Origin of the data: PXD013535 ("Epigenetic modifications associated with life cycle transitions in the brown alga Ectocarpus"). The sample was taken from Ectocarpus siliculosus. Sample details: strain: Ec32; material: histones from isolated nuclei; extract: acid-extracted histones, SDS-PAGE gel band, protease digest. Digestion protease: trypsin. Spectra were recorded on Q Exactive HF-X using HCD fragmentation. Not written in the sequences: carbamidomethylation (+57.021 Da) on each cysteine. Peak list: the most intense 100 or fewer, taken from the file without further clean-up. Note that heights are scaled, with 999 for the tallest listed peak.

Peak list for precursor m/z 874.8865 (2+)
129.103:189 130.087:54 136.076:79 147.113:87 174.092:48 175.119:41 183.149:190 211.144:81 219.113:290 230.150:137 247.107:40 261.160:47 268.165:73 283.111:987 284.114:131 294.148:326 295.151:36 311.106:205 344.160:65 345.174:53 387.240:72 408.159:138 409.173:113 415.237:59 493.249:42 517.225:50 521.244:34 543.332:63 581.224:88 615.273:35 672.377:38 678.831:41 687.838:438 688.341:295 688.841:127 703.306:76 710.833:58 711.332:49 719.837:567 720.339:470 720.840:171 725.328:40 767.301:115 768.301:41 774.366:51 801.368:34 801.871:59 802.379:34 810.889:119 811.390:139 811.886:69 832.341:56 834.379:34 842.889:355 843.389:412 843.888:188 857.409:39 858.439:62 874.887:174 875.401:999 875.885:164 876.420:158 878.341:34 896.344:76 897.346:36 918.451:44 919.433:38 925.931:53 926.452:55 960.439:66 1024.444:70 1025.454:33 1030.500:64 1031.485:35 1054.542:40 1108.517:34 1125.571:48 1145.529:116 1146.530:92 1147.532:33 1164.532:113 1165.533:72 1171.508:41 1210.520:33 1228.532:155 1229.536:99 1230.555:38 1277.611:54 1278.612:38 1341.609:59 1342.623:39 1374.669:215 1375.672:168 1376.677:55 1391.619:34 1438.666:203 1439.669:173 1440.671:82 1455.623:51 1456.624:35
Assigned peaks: 147.11 [y1+ +K], 294.15 [y2+ +M(+15.99)], 409.17 [y3+ +D], 581.22 [y5+ +GD], 767.30 [y6+ +W], 896.34 [y7+ +E], 1024.44 [y8+ +K], 1171.51 [y9+ +F], 1228.53 [y10+ +G], 1341.61 [y11+ +L], 1438.67 [y12+ +P], 719.84 [y12++], 801.37 [y13++ +Y], 311.11 [b2+ +M(+15.99)Y], 408.16 [b3+ +P], 521.24 [b4+ +L], 725.33 [b6+ +GF], 1455.62 [b12+], 129.10 [y1-H2O+], 130.09 [y1-NH3+], 230.15 [y2-CH4SO+], 345.17 [y3-CH4SO+], 517.23 [y5-CH4SO+], 703.31 [y6-CH4SO+], 832.34 [y7-CH4SO+], 878.34 [y7-H2O+], 960.44 [y8-CH4SO+], 1164.53 [y10-CH4SO+], 1210.52 [y10-H2O+], 1277.61 [y11-CH4SO+], 1374.67 [y12-CH4SO+], 687.84 [y12-CH4SO++], 710.83 [y12-H2O++], 247.11 [b2-CH4SO+], 344.16 [b3-CH4SO+], 1391.62 [b12-CH4SO+], 283.11 [a2+], 493.25 [a4+], 842.89 [precursor-CH4SO++], 874.89 [precursor++], 183.15 [PL-CO internal], 211.14 [PL internal], 268.17 [PLG internal], 415.24 [PLGF internal], 543.33 [PLGFK internal], 136.08 [immonium Y], 284.11 [a2+ M+1], 295.15 [y2+ M+1], 688.34 [y12-CH4SO++ M+1], 688.84 [y12-CH4SO++ M+2], 711.33 [y12-H2O++ M+1], 720.34 [y12++ M+1], 720.84 [y12++ M+2], 768.30 [y6+ M+1], 801.87 [y13++ M+1], 802.38 [y13++ M+2], 843.39 [precursor-CH4SO++ M+1], 843.89 [precursor-CH4SO++ M+2], 897.35 [y7+ M+1], 1025.45 [y8+ M+1], 1165.53 [y10-CH4SO+ M+1], 1229.54 [y10+ M+1], 1278.61 [y11-CH4SO+ M+1], 1342.62 [y11+ M+1], 1375.67 [y12-CH4SO+ M+1], 1376.68 [y12-CH4SO+ M+2], 1439.67 [y12+ M+1], 1440.67 [y12+ M+2], 1456.62 [b12+ M+1]
Top candidate: M(+15.99)YPLGFKEWGDDM(+15.99)K [confident, 99%]
Modified residues: oxidation on M1 and oxidation on M13; Elemental formula: C79H113N17O24S2; Calculated monoisotopic mass: 1747.7586 Da; Explained intensity: 74%; Cleavages seen: 12 of 13; Protein match: Alkaline phosphatase (Esi_0016_0048, D7FLI4); Residues: 239-252; Organism: Ectocarpus siliculosus; Precursor neutral mass: 1747.758 Da